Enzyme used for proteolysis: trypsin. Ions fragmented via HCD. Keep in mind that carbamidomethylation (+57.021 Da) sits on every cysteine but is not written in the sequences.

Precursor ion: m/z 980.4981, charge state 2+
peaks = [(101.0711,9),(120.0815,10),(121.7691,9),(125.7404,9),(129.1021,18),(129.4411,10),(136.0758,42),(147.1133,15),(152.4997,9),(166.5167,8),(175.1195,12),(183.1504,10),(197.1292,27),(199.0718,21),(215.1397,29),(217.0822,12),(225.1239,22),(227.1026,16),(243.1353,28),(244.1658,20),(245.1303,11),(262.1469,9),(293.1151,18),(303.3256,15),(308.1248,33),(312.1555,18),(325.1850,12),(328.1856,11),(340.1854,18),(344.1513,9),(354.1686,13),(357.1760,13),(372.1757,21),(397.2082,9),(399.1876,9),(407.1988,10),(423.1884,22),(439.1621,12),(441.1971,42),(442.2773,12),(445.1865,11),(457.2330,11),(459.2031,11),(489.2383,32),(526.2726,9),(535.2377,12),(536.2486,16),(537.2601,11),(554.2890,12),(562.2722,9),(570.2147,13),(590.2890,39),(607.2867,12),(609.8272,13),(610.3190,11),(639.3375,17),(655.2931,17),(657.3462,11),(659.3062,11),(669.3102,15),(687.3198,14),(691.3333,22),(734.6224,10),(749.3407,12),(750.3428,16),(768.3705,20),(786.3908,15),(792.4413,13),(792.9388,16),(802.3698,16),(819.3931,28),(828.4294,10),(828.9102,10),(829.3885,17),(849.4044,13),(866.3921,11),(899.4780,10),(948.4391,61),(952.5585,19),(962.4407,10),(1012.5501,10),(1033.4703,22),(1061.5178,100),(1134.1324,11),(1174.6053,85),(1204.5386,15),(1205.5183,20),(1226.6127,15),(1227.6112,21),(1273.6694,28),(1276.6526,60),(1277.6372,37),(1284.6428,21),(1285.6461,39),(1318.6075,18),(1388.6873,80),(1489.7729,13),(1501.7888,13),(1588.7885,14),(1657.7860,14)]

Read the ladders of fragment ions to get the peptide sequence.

Precursor neutral mass is 1958.982 Da (m/z 980.4981, charge state 2+).

For the y series, read from the C-terminus and start from water plus a proton (19.018):
y1 147.1133: +128.0955 = K
y 489.2383: +342.1250 = unidentified residues
y 590.2890: +101.0507 = T
y 691.3333: +101.0443 = T
y 819.3931: +128.0598 = Q
y 948.4391: +129.0460 = E
y 1061.5178: +113.0787 = L/I
y 1174.6053: +113.0875 = L/I
y 1273.6694: +99.0641 = V
y 1388.6873: +115.0179 = D
y 1501.7888: +113.1015 = L/I
Interval from the last y ion to the full peptide (MH+): 458.20 = unidentified residues

Stepping through the b ions from the N-terminus, beginning from a proton (1.007):
b2 243.1353: +242.1280 = maybe E + L/I, or K + N; order not shown
b3 372.1757: +129.0404 = E
b4 459.2031: +87.0274 = S
b6 687.3198: +228.1167 = maybe D + L/I, or E + V; order not shown
b7 786.3908: +99.0710 = V
b8 899.4780: +113.0872 = L/I
b9 1012.5501: +113.0721 = L/I

Combined: [242.1280]ESLDVLLEQTT[342.1250]K. These steps give only the mass of each gap. Mass does not tell L from I, so L stands for either.

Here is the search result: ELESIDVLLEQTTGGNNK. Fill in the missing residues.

EL accounts for the 242.1280 gap (calc. 242.127).
GGNN accounts for the 342.1250 gap (calc. 342.129).
The whole peptide comes to 1958.980 Da, against 1958.982 measured.

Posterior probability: 99%
Peak labels: y1 at 147.1133 | y5 at 489.2383 | y6 at 590.2890 | y7 at 691.3333 | y8 at 819.3931 | y9 at 948.4391 | y10 at 1061.5178 | y11 at 1174.6053 | y12 at 1273.6694 | y13 at 1388.6873 | y14 at 1501.7888 | y15 at 1588.7885 | b2 at 243.1353 | b3 at 372.1757 | b4 at 459.2031 | b6 at 687.3198 | b7 at 786.3908 | b8 at 899.4780 | b9 at 1012.5501 | y1-H2O at 129.1021 | y8-NH3 at 802.3698 | b2-H2O at 225.1239 | b3-H2O at 354.1686 | b4-H2O at 441.1971 | b5-H2O at 554.2890 | b6-H2O at 669.3102 | b7-H2O at 768.3705 | a2 at 215.1397 | ES-H2O internal at 199.0718 | ES internal at 217.0822 | IDV internal at 328.1856 | Q immonium at 101.0711